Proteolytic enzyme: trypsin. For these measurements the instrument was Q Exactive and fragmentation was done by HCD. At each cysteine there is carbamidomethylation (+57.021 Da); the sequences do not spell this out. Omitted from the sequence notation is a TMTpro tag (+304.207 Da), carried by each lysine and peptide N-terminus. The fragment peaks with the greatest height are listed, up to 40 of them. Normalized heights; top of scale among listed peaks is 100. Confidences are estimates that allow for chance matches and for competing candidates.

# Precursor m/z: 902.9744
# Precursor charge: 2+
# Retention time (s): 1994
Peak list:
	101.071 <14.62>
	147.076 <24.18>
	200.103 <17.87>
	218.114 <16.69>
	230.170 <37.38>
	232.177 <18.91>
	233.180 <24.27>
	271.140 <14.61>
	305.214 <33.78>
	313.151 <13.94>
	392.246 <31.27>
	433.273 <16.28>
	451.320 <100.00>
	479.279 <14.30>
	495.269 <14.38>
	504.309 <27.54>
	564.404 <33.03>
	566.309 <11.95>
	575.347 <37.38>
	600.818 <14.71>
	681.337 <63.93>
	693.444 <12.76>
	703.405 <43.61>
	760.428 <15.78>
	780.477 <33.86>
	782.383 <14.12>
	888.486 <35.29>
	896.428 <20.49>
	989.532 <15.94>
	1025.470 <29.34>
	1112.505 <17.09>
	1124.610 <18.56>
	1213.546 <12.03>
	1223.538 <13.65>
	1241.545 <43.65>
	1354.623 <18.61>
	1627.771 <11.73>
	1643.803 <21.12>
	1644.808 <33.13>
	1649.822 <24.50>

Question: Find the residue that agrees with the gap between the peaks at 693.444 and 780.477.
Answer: Taking the difference yields 87.033, in agreement with serine (S), residue mass 87.032.

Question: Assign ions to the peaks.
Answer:
m/z 451.320: y1+ +K
m/z 564.404: y2+ +I
m/z 693.444: y3+ +E
m/z 780.477: y4+ +S
m/z 1124.610: y7+ +TNE
m/z 392.246: b1+ +S
m/z 479.279: b2+ +S
m/z 566.309: b3+ +S
m/z 681.337: b4+ +D
m/z 782.383: b5+ +T
m/z 896.428: b6+ +N
m/z 1025.470: b7+ +E
m/z 1112.505: b8+ +S
m/z 1241.545: b9+ +E
m/z 1354.623: b10+ +I
m/z 1223.538: b9-H2O+
m/z 1213.546: a9+
m/z 305.214: cleaved tag

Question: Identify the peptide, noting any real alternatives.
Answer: SSSDTNESEIK (confidence 99%)

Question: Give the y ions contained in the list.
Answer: y1, y2, y3, y4 and y7.